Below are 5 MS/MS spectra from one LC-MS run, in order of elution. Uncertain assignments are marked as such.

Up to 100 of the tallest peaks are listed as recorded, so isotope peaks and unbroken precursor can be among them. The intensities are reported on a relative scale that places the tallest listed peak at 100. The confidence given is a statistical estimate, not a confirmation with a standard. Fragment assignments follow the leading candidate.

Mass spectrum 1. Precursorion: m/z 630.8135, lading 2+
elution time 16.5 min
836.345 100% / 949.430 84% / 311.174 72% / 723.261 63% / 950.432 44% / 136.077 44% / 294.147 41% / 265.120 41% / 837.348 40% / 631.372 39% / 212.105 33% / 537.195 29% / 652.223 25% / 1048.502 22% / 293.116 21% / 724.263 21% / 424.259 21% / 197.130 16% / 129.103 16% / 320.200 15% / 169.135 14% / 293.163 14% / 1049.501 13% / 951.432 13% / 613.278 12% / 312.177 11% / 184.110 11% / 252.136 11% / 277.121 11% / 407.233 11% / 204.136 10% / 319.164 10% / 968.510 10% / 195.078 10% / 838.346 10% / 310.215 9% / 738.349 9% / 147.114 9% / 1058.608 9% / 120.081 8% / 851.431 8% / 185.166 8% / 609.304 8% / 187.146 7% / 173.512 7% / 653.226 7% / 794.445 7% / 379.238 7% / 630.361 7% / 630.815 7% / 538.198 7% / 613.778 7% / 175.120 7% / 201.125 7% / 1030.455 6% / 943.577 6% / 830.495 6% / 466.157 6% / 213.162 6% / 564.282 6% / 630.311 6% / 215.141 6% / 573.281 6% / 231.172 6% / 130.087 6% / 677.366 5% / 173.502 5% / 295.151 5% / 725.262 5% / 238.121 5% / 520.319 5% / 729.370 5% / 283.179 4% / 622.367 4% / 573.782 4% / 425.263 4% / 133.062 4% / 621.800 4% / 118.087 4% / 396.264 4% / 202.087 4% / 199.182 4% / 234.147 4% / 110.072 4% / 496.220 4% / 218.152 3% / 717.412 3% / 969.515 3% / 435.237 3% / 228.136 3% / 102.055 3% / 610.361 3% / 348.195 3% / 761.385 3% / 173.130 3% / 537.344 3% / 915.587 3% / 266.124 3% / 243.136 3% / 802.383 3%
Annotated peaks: y1 +V 118.087 | y2 +L 231.172 | y5 +HIE 610.361 | y7 +PS 794.445 | y9 +SS 968.510 | b2 +YE 293.116 | b9 1030.455 | y2-H2O 213.162 | a2 265.120 | p++ 630.815 | imm E 102.055 | imm H 110.072 | imm Y 136.077 | a2 13C 266.124 | y9 13C 969.515
Best hit: YESSPSHIELV (50%)
Precursor neutral mass: 1259.612 Da

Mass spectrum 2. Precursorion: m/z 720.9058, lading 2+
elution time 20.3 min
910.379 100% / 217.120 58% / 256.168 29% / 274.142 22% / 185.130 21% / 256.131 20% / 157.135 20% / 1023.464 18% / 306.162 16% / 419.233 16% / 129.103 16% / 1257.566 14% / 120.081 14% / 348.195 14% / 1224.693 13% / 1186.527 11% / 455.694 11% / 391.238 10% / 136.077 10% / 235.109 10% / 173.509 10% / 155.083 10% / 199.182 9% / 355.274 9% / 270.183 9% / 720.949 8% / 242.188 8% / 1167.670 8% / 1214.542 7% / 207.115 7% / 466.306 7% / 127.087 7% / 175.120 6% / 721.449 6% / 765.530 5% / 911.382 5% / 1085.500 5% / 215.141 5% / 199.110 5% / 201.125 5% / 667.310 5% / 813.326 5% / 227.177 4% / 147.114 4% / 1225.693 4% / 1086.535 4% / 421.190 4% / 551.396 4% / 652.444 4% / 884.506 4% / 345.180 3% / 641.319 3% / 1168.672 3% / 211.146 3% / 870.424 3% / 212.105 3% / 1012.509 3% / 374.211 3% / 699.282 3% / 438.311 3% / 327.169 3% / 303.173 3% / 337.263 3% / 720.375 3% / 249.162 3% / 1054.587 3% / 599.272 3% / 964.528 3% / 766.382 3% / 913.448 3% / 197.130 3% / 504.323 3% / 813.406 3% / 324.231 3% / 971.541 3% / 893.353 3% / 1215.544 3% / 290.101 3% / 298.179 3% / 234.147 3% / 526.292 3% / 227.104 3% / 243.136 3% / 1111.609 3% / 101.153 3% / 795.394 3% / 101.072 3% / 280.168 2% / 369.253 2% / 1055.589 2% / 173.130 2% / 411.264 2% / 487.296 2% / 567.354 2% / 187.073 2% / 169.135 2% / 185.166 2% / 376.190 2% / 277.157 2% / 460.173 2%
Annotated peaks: y2 +PT 217.120 | y3 +Q 345.180 | b2 +IA 185.130 | b11 1224.693 | y2-H2O 199.110 | y3-H2O 327.169 | y9-H2O 1012.509 | a2 157.135 | imm Q 101.072 | b11 13C 1225.693
Best hit: IALLDIQDITQPT (45%)
Precursor neutral mass: 1439.797 Da

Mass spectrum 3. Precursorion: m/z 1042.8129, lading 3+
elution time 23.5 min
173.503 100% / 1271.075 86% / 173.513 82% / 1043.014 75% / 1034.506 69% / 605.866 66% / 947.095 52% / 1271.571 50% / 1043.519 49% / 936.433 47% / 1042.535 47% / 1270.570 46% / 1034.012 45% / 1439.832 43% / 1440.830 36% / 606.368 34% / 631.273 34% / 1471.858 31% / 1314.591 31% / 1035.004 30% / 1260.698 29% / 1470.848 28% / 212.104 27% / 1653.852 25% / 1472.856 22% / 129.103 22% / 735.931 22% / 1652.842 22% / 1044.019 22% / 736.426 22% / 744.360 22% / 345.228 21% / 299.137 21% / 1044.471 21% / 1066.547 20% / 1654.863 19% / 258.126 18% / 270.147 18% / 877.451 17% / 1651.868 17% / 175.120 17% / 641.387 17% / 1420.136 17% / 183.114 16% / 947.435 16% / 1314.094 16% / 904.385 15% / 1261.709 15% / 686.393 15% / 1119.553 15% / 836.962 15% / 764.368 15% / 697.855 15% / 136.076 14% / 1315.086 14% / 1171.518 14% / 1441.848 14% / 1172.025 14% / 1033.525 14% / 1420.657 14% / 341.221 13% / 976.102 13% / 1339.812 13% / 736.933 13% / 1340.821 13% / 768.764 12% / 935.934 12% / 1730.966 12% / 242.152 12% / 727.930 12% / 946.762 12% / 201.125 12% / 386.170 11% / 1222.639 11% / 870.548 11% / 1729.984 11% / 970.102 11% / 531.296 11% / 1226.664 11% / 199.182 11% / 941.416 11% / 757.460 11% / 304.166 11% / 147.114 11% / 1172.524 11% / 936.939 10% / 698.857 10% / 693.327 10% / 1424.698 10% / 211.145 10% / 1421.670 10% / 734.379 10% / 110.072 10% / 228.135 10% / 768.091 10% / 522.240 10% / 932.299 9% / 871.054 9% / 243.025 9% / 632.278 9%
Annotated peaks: y1 +K 147.114 | y6 693.327 | y7 +A 764.368 | y8 +L 877.451 | y11 +GNA 1119.553 | y22++ 1171.518 | y24++ +PT 1270.570 | y25++ +S 1314.094 | y27+++ +PN 946.762 | b2 +IS 201.125 | y1-H2O 129.103 | b2-H2O 183.114 | b3-H2O 270.147 | imm H 110.072 | y27+++ 13C 947.095 | y27+++ 13C2 947.435 | y22++ 13C 1172.025 | y22++ 13C2 1172.524 | y24++ 13C 1271.075 | y24++ 13C2 1271.571 | y25++ 13C 1314.591 | y25++ 13C2 1315.086
Best hit: ISSPNSPTGGC(+57.02)FMHGPTFMGNALAC(+57.02)SVAEK picked at isotope +1 (90%)
Modifications: carbamidomethylation on C11 and carbamidomethylation on C25
Theoretical neutral mass: 3124.3875 Da
Matched intensity: 23%
Organism: Saccharomyces cerevisiae
Precursor neutral mass: 3125.417 Da (M+1 peak)

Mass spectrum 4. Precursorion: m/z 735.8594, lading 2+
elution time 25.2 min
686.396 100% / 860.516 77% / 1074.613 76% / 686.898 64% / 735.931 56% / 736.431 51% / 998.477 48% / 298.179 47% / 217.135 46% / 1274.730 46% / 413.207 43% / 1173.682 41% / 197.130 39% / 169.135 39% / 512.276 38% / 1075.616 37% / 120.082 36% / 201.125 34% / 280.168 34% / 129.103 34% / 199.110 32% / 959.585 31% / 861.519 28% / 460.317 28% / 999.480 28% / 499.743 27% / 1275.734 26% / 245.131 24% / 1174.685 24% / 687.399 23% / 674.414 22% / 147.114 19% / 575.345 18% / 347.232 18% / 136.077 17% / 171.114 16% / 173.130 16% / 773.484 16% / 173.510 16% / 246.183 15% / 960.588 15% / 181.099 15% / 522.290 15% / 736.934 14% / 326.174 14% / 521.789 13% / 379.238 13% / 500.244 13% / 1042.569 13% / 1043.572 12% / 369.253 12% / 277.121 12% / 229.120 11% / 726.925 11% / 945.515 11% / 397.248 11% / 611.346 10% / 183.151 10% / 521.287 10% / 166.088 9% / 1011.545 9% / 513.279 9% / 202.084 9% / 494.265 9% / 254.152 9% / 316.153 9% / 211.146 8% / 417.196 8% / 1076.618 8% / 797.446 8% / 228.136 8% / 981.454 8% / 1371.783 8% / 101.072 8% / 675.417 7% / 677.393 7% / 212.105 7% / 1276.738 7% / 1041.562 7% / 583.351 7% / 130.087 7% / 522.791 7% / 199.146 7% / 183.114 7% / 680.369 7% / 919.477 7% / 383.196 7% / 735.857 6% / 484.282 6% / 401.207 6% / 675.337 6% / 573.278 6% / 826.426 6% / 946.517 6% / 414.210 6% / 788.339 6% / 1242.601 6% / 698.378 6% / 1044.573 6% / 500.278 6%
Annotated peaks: y1 +F 166.088 | y3 +HN 417.196 | y6 +ENQ 788.339 | y8 +PL 998.477 | y8++ 499.743 | y9++ +F 573.278 | y10 +P 1242.601 | b2 +DL 229.120 | b3 +P 326.174 | y8-NH3 981.454 | a2 201.125 | a3 298.179 | p++ 735.857 | imm Q 101.072 | imm F 120.082 | y8++ 13C 500.244 | y8 13C 999.480
Best hit: DLPFPLENQHNF (75%)
Precursor neutral mass: 1469.704 Da

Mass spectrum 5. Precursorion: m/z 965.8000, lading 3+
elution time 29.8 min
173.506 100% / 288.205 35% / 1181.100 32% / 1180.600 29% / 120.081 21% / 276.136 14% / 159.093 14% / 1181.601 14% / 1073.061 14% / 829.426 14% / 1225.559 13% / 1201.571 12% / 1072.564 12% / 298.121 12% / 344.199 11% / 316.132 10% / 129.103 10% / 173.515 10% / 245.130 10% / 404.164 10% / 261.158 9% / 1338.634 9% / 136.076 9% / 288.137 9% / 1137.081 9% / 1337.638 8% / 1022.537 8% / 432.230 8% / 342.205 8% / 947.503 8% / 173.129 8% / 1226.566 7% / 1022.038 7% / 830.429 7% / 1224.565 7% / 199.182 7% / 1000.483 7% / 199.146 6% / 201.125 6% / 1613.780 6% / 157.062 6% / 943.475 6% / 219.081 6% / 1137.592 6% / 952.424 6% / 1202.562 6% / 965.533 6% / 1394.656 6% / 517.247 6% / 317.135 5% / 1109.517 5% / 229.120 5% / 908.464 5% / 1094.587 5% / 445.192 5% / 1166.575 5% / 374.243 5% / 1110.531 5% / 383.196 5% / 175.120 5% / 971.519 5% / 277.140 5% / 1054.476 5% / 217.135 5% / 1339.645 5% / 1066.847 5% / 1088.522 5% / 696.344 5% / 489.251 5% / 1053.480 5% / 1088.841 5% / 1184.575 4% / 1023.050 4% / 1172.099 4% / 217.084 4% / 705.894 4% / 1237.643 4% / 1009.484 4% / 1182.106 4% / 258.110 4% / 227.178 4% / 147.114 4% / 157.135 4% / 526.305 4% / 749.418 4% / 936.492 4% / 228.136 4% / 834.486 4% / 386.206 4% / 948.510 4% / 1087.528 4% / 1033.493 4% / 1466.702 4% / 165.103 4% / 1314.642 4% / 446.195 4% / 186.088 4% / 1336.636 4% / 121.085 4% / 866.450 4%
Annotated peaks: y1 +R 175.120 | y6 829.426 | y7 +N 943.475 | y8 +G 1000.483 | y9 +S 1087.528 | y10 +N 1201.571 | y11 +L 1314.642 | y17++ 1053.480 | b2 +II 227.178 | b3 +D 342.205 | b12 1394.656 | a2 199.182 | imm Y 136.076 | imm W 159.093 | y6 13C 830.429 | y9 13C 1088.522
Best hit: IIDGYQVETPDYWLNSGNPWEIER picked at isotope +1 (90%)
Modifications: none
Theoretical neutral mass: 2893.3559 Da
Matched intensity: 14%
Organism: Saccharomyces cerevisiae
Precursor neutral mass: 2894.378 Da (M+1 peak)

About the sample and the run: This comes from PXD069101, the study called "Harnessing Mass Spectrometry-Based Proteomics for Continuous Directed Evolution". In terms of species, the sample is from Saccharomyces cerevisiae. The digestion used trypsin. Fragmentation | HCD.